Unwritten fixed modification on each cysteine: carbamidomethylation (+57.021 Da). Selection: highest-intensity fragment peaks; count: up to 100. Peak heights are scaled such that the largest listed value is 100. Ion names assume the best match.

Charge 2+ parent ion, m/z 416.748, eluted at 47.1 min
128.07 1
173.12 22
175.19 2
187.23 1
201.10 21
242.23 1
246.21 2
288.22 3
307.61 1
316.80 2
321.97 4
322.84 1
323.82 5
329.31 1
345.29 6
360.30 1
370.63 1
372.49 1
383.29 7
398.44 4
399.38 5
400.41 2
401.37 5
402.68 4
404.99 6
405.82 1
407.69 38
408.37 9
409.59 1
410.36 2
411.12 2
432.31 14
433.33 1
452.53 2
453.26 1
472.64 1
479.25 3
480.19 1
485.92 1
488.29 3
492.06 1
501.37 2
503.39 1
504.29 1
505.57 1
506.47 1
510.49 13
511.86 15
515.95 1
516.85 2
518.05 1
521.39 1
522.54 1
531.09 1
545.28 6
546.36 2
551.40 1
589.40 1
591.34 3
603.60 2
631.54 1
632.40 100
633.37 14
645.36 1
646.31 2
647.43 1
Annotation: 173.12: a2; 201.10: b2; 246.21: y2; 288.22: b3; 316.80: y6++; 345.29: y3; 383.29: b4-H2O; 401.37: b4; 407.69: precursor-H2O++; 432.31: y4; 433.33: y4 isotope; 488.29: b5; 632.40: y6; 633.37: y6 isotope
Possible sequences:
1. SISISVAR (prob. 85%)
2. other (prob. 15%)
Intensity explained: 64%
Backbone bonds with an ion: 5 of 7

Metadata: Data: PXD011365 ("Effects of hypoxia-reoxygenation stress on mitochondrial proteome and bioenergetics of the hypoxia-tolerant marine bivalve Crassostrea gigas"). The sample was prepared from Magallana gigas. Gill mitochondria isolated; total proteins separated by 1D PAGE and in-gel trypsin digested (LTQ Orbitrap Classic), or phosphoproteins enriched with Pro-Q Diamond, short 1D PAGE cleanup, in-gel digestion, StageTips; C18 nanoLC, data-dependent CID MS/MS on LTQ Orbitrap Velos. The sample: material: gill mitochondria; extract: phosphoprotein-enriched mitochondrial proteins. Peptides were generated by digestion with trypsin. Fragmentation was done with CID. Fragments were measured at unit resolution, so match them within 0.5 m/z.